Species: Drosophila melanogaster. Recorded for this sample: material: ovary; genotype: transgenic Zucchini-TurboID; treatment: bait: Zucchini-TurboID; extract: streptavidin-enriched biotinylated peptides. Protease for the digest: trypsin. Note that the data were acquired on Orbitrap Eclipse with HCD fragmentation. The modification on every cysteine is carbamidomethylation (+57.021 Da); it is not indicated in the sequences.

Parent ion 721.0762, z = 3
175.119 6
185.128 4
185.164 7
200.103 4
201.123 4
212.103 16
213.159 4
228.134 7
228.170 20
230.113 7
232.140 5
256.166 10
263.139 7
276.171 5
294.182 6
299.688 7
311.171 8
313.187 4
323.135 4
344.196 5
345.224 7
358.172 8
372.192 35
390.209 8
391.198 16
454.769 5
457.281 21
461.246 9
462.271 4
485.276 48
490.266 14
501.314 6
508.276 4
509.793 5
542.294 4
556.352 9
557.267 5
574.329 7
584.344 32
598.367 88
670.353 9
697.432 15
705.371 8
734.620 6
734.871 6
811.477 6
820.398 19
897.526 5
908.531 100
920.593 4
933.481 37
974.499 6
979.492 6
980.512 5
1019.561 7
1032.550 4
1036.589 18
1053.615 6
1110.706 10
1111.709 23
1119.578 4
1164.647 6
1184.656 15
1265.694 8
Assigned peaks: 175.12: y1; 232.14: y2; 345.22: y3; 501.31: y5; 598.37: y6; 299.69: y6^2; 811.48: y8; 908.53: y9; 454.77: y9^2; 1036.59: y10; 1164.65: y11; 1265.69: y12; 372.19: b3; 485.28: b4; 584.34: b5; 697.43: b6; 1019.56: y10-NH3; 344.20: a3; 457.28: a4; 556.35: a5; 185.13: LA internal; 185.16: LV-CO internal; 200.10: AQ internal; 212.10: PN internal; 213.16: LV internal; 230.11: QT internal; 311.17: PNV internal; 313.19: LAQ internal; 358.17: QTQ internal
Top candidate: [Gln->pyro-Glu]-QLFLVLAQTQQPNVPGVLGR
Probability correct: 99%
Mods: cyclisation to pyroglutamate on the N-terminus | Elemental formula: C99H161N27O27 | Theoretical neutral mass: 2160.2055 Da | Intensity explained: 61% | Bonds covered: 14 of 19 | From protein: Complex I assembly factor Egm, mitochondrial (Egm, Q5U117) | Protein's organism: Drosophila melanogaster | Measured neutral mass: 2160.207 Da